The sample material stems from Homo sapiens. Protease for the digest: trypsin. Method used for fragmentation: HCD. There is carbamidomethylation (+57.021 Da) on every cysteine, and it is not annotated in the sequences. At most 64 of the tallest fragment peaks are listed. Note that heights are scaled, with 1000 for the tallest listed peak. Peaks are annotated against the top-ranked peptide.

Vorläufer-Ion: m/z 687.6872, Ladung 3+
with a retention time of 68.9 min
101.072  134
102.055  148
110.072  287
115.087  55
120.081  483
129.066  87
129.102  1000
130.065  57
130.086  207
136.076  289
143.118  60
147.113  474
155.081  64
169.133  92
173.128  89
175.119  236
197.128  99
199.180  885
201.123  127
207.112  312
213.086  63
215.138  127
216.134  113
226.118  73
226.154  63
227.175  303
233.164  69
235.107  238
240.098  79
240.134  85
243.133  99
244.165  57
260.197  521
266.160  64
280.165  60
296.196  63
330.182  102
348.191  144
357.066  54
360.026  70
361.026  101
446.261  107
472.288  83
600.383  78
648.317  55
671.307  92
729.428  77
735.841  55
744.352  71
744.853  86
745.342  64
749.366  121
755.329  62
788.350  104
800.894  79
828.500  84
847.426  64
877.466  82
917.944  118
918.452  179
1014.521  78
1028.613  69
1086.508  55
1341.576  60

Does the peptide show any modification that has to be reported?
None.

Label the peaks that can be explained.
147.113 -> y1 +K, 260.197 -> y2 +I, 446.261 -> y4 +AD, 648.317 -> y6 +SD, 749.366 -> y7 +T, 877.466 -> y8 +K, 1014.521 -> y9 +H, 744.352 -> y13^2, 800.894 -> y14^2 +L, 917.944 -> y16^2 +SF, 227.175 -> b2 +LL, 129.102 -> y1-H2O, 130.086 -> y1-NH3, 735.841 -> y13-NH3^2, 296.196 -> b3-H2O, 199.180 -> a2, 173.128 -> internal-LS-CO, 201.123 -> internal-LS, 207.112 -> internal-SF-CO, 215.138 -> internal-LE-CO, 235.107 -> internal-SF, 243.133 -> internal-LE, 266.160 -> internal-HK, 330.182 -> internal-LSF-H2O, 348.191 -> internal-LSF, 101.072 -> immonium Q, 102.055 -> immonium E, 110.072 -> immonium H, 120.081 -> immonium F, 744.853 -> y13^2 M+1, 918.452 -> y16^2 M+1

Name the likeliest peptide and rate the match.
{"LLSFLEQSEHKTSDADIK": 0.99}

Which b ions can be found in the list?
b2.

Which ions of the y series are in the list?
y1, y2, y4, y6, y7, y8, y9, y13, y14 and y16.